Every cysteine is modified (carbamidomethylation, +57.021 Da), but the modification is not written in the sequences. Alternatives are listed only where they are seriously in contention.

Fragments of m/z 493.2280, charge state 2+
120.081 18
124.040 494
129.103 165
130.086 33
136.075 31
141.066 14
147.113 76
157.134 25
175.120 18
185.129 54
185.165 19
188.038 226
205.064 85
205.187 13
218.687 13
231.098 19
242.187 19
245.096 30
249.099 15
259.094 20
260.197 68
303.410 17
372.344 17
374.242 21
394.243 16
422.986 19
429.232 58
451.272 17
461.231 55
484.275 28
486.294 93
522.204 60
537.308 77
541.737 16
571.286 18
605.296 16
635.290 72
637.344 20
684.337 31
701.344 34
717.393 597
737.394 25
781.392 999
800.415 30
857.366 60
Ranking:
* GM(+15.99)PM(+15.99)YNLK	99%
Modifications: oxidation on M2 and oxidation on M4 | Bond coverage: 6 of 7 | Residues the ladder does not order: G1-M2
Ion assignments:
m/z 781.392: y(6)
m/z 717.393: y(6)-CH4SO
m/z 129.103: y(1)-H2O
m/z 205.064: b(2)
m/z 537.308: y(4)
m/z 147.113: y(1)
m/z 635.290: internal PM(+15.99)YNL
m/z 260.197: y(2)
m/z 522.204: internal PM(+15.99)YN
m/z 461.231: parent-CH4SO^2
m/z 130.086: y(1)-NH3
m/z 684.337: y(5)
m/z 136.075: Imm-Y
m/z 374.242: y(3)
m/z 242.187: y(2)-H2O
m/z 141.066: b(2)-CH4SO

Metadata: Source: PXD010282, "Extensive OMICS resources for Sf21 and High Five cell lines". Organisms in this study: Spodoptera frugiperda and Trichoplusia ni. Sample conditions: strain: High Five; material: cells; extract: tryptic peptides, high pH reversed-phase prefractionated; method: MaxQuant Andromeda peak list, HCD FTMS. Protease for the digest: trypsin. Note that fragments of known charge are reported as if singly charged.